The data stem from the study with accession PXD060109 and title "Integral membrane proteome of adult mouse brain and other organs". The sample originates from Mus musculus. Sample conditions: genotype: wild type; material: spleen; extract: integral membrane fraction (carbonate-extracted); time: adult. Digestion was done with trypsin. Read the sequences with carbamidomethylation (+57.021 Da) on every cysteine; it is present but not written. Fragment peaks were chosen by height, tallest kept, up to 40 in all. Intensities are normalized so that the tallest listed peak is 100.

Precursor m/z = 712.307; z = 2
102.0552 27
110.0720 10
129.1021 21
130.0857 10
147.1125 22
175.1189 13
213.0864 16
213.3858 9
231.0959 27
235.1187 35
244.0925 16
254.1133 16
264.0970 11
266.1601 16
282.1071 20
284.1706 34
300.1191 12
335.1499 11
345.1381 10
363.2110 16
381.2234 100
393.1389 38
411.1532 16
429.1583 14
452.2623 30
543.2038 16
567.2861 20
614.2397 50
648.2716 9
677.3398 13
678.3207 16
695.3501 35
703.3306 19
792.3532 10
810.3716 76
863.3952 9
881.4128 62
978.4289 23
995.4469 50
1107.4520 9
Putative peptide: (-17.03)-QSTENADQDAPHK
Reliability: confident, 99%
PTMs: cyclisation to pyroglutamate on the N-terminus | Monoisotopic mass: 1422.6012 Da | Explained intensity: 87% | Bonds covered: 10 of 12 | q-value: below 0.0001 | Protein: Protein O-mannosyl-transferase TMTC3 (Tmtc3, Q8BRH0)
Peak labels: 147.11 y1 +K; 284.17 y2 +H; 381.22 y3 +P; 452.26 y4 +A; 567.29 y5 +D; 695.35 y6 +Q; 810.37 y7 +D; 881.41 y8 +A; 995.45 y9 +N; 300.12 b3 +(-17.03)-QST; 429.16 b4 +E; 543.20 b5 +N; 614.24 b6 +A; 129.10 y1-H2O; 130.09 y1-NH3; 266.16 y2-H2O; 363.21 y3-H2O; 677.34 y6-H2O; 678.32 y6-NH3; 792.35 y7-H2O; 863.40 y8-H2O; 978.43 y9-NH3; 648.27 y12-NH3²⁺; 282.11 b3-H2O; 411.15 b4-H2O; 213.09 int(TE-H2O); 231.10 int(TE); 235.12 int(PH); 244.09 int(EN); 345.14 int(TEN); 102.06 imm E; 110.07 imm H